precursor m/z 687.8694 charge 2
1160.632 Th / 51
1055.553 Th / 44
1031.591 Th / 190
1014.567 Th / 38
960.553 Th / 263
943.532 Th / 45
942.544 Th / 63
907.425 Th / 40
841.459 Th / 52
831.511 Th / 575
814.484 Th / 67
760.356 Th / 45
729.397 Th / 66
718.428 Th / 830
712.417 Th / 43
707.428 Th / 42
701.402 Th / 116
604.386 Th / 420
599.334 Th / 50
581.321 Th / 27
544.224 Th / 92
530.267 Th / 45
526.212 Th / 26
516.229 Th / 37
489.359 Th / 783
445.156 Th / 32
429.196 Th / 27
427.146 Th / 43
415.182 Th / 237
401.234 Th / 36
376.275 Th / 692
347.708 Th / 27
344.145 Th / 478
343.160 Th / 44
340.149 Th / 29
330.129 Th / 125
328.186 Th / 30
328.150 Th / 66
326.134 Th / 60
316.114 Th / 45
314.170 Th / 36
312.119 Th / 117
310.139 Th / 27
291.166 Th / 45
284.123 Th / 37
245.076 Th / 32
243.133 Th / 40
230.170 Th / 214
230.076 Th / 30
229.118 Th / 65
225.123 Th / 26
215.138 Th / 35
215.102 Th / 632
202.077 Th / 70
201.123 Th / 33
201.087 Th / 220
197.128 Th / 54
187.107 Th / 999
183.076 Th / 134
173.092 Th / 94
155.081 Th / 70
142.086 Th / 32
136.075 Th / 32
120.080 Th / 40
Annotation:
* 376.275 = y1 +K[TMT6plex]
* 489.359 = y2 +L
* 604.386 = y3 +D
* 718.428 = y4 +N
* 831.511 = y5 +L
* 960.553 = y6 +E
* 1031.591 = y7 +A
* 1160.632 = y8 +E
* 215.102 = b2 +DV
* 344.145 = b3 +E
* 415.182 = b4 +A
* 544.224 = b5 +E
* 701.402 = y4-NH3
* 814.484 = y5-NH3
* 942.544 = y6-H2O
* 943.532 = y6-NH3
* 1014.567 = y7-NH3
* 326.134 = b3-H2O
* 526.212 = b5-H2O
* 187.107 = a2
* 516.229 = a5
* 173.092 = int. EA-CO
* 183.076 = int. EA-H2O
* 201.087 = int. EA
* 201.123 = int. VE-CO
* 215.138 = int. EL-CO
* 225.123 = int. EL-H2O
* 229.118 = int. VE
* 230.076 = int. ND
* 243.133 = int. EL
* 312.119 = int. EAE-H2O
* 314.170 = int. AEL
* 330.129 = int. EAE
* 343.160 = int. LND
* 429.196 = int. VEAE
* 230.170 = intact tag
Match: DVEAELNDLK[TMT6plex]
Reliability: 0.99
PTMs: a TMT 6/10/11-plex tag on K10 | Calculated mass: 1373.7241 Da | Error: +0.1 ppm | Share of listed intensity explained: 87% | Bonds covered: 8 of 9 | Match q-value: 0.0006 | Observed mass: 1373.724 Da | Residues whose order the peaks leave open: D1-V2

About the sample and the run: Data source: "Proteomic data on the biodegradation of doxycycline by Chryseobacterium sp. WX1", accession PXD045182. The sample was prepared from Chryseobacterium sp. P567. Cleavage enzyme: trypsin. Run on Orbitrap Exploris 480, fragmented with HCD.